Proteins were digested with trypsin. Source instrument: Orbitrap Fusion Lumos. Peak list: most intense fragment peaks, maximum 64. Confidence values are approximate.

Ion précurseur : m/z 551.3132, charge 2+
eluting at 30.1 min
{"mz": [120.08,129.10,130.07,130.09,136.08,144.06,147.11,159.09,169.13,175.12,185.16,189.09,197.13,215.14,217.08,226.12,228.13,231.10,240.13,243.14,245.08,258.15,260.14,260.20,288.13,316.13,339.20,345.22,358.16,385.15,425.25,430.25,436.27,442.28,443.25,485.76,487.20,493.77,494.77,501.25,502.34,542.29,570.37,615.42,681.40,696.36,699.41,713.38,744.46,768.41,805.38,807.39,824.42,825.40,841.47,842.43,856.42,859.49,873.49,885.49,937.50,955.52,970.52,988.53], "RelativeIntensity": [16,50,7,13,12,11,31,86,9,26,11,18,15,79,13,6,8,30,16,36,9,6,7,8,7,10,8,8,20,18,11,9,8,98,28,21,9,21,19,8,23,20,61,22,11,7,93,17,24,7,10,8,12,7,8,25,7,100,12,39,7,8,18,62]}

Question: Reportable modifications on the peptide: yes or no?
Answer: None to report.

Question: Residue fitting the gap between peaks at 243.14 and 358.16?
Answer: The residue matching the gap of 115.02 is aspartate (D), residue mass 115.03.

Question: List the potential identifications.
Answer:
1. IEDEINKLK (very strong, 99%)

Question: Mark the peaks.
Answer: 129.10 = y1-H2O, 130.09 = y1-NH3, 147.11 = y1, 215.14 = a2, 243.14 = b2, 260.20 = y2, 358.16 = b3, 430.25 = y7++, 485.76 = y8-H2O++, 487.20 = b4, 494.77 = y8++, 502.34 = y4, 615.42 = y5, 744.46 = y6, 824.42 = b7-H2O, 825.40 = b7-NH3, 841.47 = y7-H2O, 842.43 = b7, 859.49 = y7, 937.50 = b8-H2O, 955.52 = b8, 970.52 = y8-H2O, 988.53 = y8

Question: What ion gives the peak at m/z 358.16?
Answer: The m/z 358.16 peak is b3, meaning the first 3 residues (IED), charge 1+.

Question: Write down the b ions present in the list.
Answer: b2, b3, b4, b7 and b8.

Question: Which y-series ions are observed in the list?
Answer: y1, y2, y4, y5, y6, y7 and y8.

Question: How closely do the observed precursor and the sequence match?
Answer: The error is +3.7 ppm relative to the theoretical m/z of 551.3111.